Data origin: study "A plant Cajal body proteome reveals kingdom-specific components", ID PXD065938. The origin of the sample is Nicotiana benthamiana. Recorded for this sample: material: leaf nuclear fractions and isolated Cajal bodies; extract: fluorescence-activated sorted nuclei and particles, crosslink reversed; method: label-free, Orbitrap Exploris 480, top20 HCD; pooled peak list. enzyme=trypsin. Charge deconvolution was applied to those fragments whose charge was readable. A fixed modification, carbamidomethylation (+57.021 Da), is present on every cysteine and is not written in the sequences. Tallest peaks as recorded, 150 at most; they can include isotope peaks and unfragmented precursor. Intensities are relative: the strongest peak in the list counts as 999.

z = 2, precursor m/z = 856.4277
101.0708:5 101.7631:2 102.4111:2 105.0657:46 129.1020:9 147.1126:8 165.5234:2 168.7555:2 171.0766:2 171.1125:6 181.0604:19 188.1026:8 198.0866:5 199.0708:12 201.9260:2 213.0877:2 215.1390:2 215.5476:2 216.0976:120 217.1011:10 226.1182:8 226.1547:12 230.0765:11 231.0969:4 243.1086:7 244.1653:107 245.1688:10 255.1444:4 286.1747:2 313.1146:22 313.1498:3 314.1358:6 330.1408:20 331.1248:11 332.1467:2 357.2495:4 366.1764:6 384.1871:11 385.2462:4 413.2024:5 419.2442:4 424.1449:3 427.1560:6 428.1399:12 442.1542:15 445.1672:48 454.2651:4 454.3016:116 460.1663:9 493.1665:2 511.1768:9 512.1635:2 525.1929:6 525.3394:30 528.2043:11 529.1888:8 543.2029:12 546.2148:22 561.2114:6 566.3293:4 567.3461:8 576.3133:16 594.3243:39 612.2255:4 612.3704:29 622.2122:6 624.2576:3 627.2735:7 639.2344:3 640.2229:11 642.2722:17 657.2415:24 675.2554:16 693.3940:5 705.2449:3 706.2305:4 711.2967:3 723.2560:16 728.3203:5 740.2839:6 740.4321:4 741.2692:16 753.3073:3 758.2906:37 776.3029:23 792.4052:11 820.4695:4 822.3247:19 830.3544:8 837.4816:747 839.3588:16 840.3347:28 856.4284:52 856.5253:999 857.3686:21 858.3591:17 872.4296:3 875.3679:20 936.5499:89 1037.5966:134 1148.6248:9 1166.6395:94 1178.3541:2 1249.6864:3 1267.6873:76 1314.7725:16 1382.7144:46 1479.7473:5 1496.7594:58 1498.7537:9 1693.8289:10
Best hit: SQNDTETVPQSAPLPK (99%)
Mass error: -0.9 ppm
Intensity explained: 60%
Bond coverage: 14 of 15
Precursor neutral mass: 1710.841 Da
Fragment annotation: 837.48 (y8) | 1037.60 (y10) | 216.10 (b2) | 454.30 (y4) | 244.17 (y2) | 1166.64 (y11) | 936.55 (y9) | 1267.69 (y12) | 1496.76 (y14) | 856.43 (precursor++) | 445.17 (b4) | 1382.71 (y13) | 594.32 (int. PQSAPL) | 758.29 (b7-H2O) | 525.34 (y5) | 612.37 (y6) | 657.24 (b6-H2O) | 776.30 (b7) | 546.21 (b5) | 313.11 (b3-NH3) | 330.14 (b3) | 875.37 (b8) | 675.26 (b6) | 199.07 (b2-NH3) | 428.14 (b4-NH3) | 226.15 (y2-H2O) | 230.08 (int. ND) | 384.19 (int. PQSA) | 331.12 (int. NDT) | 528.20 (b5-H2O) | 245.17 (y2 isotope) | 217.10 (b2 isotope) | 1148.62 (y11-H2O) | 460.17 (int. NDTE) | 129.10 (y1-H2O) | 529.19 (b5-NH3) | 147.11 (y1) | 226.12 (int. PQ) | 188.10 (a2) | 243.11 (int. QN) | 427.16 (b4-H2O) | 314.14 (int. TET-H2O) | 198.09 (b2-H2O) | 101.07 (imm Q) | 740.43 (y7) | 231.10 (int. TE) | 419.24 (y8++) | 357.25 (y3) | 313.15 (int. PQS) | 1249.69 (y12-H2O) | 332.15 (int. TET) | 213.09 (int. TE-H2O)